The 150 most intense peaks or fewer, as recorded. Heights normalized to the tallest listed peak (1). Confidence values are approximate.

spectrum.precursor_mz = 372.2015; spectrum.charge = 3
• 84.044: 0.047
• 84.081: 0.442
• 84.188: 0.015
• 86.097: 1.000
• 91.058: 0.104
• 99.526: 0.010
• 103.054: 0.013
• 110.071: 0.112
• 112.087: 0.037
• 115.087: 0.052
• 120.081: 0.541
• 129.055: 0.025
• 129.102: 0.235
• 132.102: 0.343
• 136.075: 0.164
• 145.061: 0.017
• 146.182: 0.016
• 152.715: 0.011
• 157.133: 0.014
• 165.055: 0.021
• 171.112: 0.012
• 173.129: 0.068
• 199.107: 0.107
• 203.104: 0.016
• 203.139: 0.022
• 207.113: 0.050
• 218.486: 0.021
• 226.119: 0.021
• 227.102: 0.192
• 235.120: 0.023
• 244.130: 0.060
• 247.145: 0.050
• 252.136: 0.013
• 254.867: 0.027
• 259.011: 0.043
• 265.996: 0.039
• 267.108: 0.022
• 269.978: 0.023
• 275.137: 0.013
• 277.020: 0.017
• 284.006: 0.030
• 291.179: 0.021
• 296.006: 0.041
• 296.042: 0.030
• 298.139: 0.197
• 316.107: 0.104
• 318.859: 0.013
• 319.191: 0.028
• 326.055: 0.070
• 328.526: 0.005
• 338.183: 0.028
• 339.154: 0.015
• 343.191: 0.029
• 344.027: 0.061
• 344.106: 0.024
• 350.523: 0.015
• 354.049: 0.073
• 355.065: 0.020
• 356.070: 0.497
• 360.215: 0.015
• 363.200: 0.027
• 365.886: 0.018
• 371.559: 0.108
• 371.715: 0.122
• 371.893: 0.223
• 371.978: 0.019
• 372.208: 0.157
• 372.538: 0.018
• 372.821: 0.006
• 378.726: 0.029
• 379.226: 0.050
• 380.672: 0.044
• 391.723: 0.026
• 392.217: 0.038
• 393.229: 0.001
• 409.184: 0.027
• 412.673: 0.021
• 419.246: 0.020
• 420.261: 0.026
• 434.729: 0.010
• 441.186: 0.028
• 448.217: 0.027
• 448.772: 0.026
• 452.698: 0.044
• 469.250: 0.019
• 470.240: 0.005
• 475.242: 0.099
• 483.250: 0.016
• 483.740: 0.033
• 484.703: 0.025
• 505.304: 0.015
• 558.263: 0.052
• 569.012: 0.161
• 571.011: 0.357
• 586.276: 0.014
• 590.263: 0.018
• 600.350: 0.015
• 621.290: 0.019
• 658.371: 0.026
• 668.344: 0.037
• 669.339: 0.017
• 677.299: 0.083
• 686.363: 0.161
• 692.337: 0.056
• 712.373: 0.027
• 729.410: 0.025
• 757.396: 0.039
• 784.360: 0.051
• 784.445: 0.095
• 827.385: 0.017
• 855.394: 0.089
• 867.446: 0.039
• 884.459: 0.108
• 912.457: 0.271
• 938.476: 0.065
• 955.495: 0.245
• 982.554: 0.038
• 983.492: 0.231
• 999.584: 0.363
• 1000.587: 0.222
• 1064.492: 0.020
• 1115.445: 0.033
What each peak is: 84.044 [Imm-E-H2O]; 84.081 [Imm-K-NH3]; 86.097 [Imm-L/I]; 110.071 [Imm-H]; 132.102 [y1]; 136.075 [Imm-Y]; 203.139 [y2]; 275.137 [b2-NH3]; 298.139 [PEA internal]; 420.261 [b3]; 448.217 [b7-NH3^2]; 483.250 [b8-H2O^2]; 483.740 [b8-NH3^2]; 558.263 [YKEH internal]; 658.371 [a5]; 686.363 [b5]; 884.459 [a7]; 912.457 [b7]; 955.495 [a8]; 983.492 [b8]
Best match: KYKEHPEAL, highly likely
Calculated mass: 1113.5819 Da | Precursor mass error: +0.7 ppm | From protein: Integrator complex subunit 3 (INTS3, Q68E01) | Species: Homo sapiens | Order not shown by the fragments: K1-K3, E4-H5, P6-E7

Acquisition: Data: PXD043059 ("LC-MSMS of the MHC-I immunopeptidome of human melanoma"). Species of origin: Homo sapiens. Sample conditions: extract: MHC class I immunoprecipitated peptides. These are peptides measured without any protease digest. The spectra were recorded on orbitrap.